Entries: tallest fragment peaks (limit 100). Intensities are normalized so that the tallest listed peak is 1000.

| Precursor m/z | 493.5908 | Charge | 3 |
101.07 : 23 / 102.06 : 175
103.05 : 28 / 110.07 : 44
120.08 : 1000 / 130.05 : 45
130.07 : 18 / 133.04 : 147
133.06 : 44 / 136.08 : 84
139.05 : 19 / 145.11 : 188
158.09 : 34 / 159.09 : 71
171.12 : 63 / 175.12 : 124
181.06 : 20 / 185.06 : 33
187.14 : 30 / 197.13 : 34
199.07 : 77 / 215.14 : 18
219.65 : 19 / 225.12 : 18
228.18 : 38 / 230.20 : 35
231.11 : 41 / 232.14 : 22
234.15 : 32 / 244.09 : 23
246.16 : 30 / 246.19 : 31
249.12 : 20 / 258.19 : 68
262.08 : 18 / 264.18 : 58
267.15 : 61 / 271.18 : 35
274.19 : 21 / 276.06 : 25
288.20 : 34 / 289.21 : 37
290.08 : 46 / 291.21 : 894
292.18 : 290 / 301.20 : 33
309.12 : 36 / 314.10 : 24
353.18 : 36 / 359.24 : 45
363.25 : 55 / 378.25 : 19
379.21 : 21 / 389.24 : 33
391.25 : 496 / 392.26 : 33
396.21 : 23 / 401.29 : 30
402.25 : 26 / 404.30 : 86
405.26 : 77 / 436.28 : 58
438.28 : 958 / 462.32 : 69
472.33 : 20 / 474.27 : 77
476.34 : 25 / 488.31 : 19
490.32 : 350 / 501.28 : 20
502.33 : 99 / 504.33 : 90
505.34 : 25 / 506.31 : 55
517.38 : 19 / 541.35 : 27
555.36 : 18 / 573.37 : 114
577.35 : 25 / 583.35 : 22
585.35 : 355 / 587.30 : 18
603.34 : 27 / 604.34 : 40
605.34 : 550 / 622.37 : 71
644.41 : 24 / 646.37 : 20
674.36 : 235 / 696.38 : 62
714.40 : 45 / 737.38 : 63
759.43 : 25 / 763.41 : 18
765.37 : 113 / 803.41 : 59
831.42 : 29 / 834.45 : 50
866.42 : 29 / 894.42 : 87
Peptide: [+144.1021]-FVVDC[+57.0215]EFFK[+144.1021]
Chance of being right: 99%
PTMs: an iTRAQ 4-plex tag on the N-terminus, carbamidomethylation on C5 and an iTRAQ 4-plex tag on K9
Molecular formula: C65[13C]6H103N13[15N]2O17S
Precursor error: -0.9 ppm
Explained intensity: 66%
Backbone bonds with an ion: 8 of 8
Species: Mus musculus
Observed mass: 1477.751 Da
Order taken from the database: none
Peak labels:
- immonium E, 102.06
- immonium F, 120.08
- immonium C(cam), 133.04
- tag ion, 145.11
- y2²⁺, 219.65
- internal C[+57.0215]E-CO, 262.08
- a1, 264.18
- y1-NH3, 274.19
- internal DC[+57.0215], 276.06
- internal C[+57.0215]E, 290.08
- y1, 291.21
- b1, 292.18
- a2, 363.25
- b2, 391.25
- y2, 438.28
- a3, 462.32
- b3, 490.32
- a4, 577.35
- y3, 585.35
- b4, 605.34
- y4-H2O, 696.38
- y4, 714.40
- a5, 737.38
- b5, 765.37
- a6, 866.42
- b6, 894.42

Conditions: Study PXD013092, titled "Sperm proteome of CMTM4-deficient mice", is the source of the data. Source organism: Mus musculus. Conditions of this sample: material: sperm; itraq mix: Cmtm4 knockout and wild type. The peptides come from proteins digested with trypsin. Mass spectrometer: Q Exactive.